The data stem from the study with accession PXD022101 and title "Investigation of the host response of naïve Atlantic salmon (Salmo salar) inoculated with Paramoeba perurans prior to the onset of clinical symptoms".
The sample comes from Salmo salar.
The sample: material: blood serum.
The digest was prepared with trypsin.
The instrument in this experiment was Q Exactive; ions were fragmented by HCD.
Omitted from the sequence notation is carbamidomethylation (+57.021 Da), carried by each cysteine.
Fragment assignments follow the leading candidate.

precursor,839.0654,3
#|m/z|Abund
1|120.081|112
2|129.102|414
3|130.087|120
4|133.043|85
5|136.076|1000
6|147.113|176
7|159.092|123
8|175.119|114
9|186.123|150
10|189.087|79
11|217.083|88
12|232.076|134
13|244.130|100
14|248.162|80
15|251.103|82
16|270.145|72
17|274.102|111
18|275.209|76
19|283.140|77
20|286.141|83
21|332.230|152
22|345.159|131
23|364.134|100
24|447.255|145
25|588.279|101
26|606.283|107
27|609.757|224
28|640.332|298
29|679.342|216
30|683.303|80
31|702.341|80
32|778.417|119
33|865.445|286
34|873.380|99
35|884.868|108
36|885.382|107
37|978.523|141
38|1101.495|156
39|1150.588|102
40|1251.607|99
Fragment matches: imm(Y) (136.076) | y1-H2O+ (129.102) | y8+ (865.445) | y6+ (679.342) | y1+ (147.113) | b10+ (1101.495) | y3+ (332.230) | int(GK) (186.123) | y4+ (447.255) | y9+ (978.523) | int(CLA) (345.159) | y1-NH3+ (130.087) | y7+ (778.417) | int(TGD) (274.102) | y11+ (1150.588) | b5+ (588.279) | b2+ (244.130) | y12+ (1251.607) | b8+ (873.380) | imm(C(cam)) (133.043) | int(GLD) (286.141) | b12++ (683.303) | y2+ (275.209)
Peptide: KDCLANNGLDYTGDLSVTMN[Deamidated]GKK
Posterior probability: 99%
Calculated mass: 2514.1730 Da; Precursor mass error: +0.5 ppm; Bonds covered: 14 of 22; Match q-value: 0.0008; Protein match: Prothrombin (LOC106561958, A0A1S3KUC3); Residues whose order the peaks leave open: K1-D2, C3-A5, N6-G8, L9-D10, G13-D14, T18-M19